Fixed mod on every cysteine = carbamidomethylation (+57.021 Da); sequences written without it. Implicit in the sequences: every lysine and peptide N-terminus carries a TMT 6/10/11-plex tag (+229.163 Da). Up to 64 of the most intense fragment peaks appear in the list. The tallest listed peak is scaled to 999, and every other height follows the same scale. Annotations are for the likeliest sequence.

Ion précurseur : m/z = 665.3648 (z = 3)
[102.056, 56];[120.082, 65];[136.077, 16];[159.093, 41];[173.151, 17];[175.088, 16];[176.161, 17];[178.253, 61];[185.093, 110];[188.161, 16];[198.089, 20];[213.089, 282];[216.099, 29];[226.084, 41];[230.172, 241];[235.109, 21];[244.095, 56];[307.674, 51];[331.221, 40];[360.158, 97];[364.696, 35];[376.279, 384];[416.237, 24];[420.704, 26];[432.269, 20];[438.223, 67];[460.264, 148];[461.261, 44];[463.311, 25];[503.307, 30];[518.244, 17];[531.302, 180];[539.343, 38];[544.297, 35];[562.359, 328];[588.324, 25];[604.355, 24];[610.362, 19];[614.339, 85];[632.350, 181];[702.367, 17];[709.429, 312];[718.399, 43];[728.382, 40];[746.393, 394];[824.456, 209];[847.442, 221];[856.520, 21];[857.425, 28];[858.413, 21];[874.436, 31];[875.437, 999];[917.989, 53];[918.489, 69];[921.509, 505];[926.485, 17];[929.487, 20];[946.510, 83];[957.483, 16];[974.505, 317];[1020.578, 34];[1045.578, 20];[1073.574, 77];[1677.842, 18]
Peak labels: 376.279 (y1); 562.359 (y2); 709.429 (y3); 824.456 (y4); 921.509 (y5); 461.261 (y5^2); 1020.578 (y6); 331.221 (b1); 460.264 (b2); 531.302 (b3); 632.350 (b4); 746.393 (b5); 875.437 (b6); 974.505 (b7); 1073.574 (b8); 614.339 (b4-H2O); 728.382 (b5-H2O); 857.425 (b6-H2O); 858.413 (b6-NH3); 957.483 (b7-NH3); 432.269 (a2); 503.307 (a3); 604.355 (a4); 718.399 (a5); 847.442 (a6); 946.510 (a7); 1045.578 (a8); 185.093 (internal-PD-CO); 198.089 (internal-TN-H2O); 213.089 (internal-PD); 216.099 (internal-TN); 226.084 (internal-NE-H2O); 244.095 (internal-NE); 360.158 (internal-PDF); 102.056 (E immonium); 120.082 (F immonium); 159.093 (W immonium); 230.172 (intact tag)
What it could be:
* TEATNEVVPDFWK, 99%
PTMs: only the fixed ones; Elemental formula: C86[13C]8H142N18[15N]2O27; Mass error: +8.2 ppm; Matched intensity: 88%; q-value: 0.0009; Organism: Desulfitobacterium hafniense; Measured neutral mass: 1993.073 Da; Specificity: one end was not made by the enzyme; Stretches of unproven order: none

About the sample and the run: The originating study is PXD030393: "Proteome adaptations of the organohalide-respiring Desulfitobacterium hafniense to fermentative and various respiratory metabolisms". The analysed material came from Desulfitobacterium hafniense DCB-2. Experimental condition: strain: DCB-2; material: cells; extract: OFF-Gel peptide fraction; fraction: 01. Digestion protease: trypsin. Instrument: Orbitrap Fusion Lumos (fragmentation by HCD).